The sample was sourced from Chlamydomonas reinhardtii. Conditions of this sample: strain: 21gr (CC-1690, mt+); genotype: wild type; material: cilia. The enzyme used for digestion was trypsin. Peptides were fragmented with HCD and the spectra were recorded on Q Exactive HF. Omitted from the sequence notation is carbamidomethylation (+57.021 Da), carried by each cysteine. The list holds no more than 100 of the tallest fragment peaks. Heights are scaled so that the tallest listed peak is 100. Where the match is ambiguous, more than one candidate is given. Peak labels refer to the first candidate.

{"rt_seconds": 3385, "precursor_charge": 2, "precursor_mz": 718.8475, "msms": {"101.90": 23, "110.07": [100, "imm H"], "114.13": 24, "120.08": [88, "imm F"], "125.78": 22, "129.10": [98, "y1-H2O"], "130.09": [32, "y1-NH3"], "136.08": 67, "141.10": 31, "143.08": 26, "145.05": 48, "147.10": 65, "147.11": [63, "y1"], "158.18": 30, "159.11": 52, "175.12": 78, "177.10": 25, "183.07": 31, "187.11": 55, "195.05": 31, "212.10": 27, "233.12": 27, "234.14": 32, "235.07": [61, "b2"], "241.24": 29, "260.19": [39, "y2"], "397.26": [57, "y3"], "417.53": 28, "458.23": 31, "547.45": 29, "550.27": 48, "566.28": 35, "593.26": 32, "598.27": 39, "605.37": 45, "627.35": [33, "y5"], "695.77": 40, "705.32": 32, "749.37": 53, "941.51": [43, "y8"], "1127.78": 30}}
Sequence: M[Oxidation]SNFNSITEHLK
Probability: 0.99
Alternatives: n/a
Chemical formula: C61H97N17O21S | Intensity explained: 34% | Bonds covered: 6 of 11 | Order taken from the database: M1-S2, N3-F4, N5-I7, T8-E9